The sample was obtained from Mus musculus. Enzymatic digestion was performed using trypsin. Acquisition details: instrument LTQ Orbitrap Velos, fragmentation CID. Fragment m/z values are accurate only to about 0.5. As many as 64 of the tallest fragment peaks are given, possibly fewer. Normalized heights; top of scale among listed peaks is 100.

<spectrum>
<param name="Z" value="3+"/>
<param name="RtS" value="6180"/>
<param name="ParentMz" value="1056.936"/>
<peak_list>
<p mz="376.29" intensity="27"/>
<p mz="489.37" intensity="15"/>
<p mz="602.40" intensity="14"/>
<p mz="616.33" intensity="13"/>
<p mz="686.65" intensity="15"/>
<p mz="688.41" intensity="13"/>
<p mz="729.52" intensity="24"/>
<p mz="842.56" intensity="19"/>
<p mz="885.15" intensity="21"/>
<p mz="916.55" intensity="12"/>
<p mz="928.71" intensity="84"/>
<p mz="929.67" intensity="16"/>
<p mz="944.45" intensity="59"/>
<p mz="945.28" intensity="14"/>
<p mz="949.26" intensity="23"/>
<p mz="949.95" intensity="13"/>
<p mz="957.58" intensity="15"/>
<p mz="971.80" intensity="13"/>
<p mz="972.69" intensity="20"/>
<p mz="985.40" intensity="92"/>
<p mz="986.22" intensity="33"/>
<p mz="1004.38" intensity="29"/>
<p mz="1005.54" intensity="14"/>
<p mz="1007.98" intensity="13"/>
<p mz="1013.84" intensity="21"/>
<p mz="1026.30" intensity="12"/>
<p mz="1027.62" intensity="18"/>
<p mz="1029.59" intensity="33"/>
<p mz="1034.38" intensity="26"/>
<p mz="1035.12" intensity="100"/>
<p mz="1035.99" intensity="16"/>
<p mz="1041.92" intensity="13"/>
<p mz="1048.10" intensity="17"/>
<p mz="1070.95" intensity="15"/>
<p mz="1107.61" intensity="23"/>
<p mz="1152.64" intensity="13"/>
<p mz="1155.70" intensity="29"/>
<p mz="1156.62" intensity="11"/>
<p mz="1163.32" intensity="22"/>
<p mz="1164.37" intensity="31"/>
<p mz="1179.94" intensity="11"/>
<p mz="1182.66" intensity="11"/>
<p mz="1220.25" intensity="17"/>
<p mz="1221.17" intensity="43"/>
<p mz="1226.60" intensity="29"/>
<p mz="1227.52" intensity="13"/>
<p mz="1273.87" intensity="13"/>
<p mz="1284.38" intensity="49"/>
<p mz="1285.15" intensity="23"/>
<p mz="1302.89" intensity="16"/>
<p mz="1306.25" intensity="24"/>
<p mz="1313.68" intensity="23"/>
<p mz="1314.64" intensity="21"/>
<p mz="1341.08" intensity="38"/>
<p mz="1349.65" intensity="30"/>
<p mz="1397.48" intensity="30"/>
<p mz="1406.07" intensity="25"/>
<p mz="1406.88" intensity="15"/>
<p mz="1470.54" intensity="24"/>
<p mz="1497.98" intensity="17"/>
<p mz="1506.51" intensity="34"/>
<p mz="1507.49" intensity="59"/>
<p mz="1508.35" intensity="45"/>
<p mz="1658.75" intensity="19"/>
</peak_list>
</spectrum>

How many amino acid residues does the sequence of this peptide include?
It contains 22 residues.

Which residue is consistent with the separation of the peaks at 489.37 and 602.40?
The gap equals 113.03 and corresponds to leucine or isoleucine (L/I), which has a residue mass of 113.08.

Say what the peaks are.
928.71 (y(11) 2+); 1284.38 (b(19) 2+); 1221.17 (y(17) 2+); 1341.08 (b(20) 2+); 1164.37 (y(16) 2+); 1349.65 (y(20) 2+); 1397.48 (b(21) 2+); 1155.70 (b(9)); 1226.60 (b(10)); 376.29 (y(1)); 1406.07 (y(21) 2+); 729.52 (b(5)); 949.26 (b(14) 2+); 1107.61 (y(15) 2+); 1313.68 (b(11)); 1163.32 (b(17) 2+); 1013.84 (b(15) 2+); 1314.64 (b(11) M+1); 842.56 (b(6)); 1027.62 (b(8)); 489.37 (y(2)); 602.40 (y(3)); 1227.52 (b(10) M+1); 616.33 (b(4)); 1007.98 (y(13) 2+); 1156.62 (b(9) M+1)

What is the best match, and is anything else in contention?
* [TMT6plex]-EISGIINAQASPK[TMT6plex]EEC[Nethylmaleimide]ALEIIK[TMT6plex] [almost certain, 99%]

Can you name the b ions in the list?
b4, b5, b6, b8, b9, b10, b11, b14, b15, b17, b19, b20 and b21.

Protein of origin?
11-beta-hydroxysteroid dehydrogenase 1 (Hsd11b1, P50172), residues 226 to 247.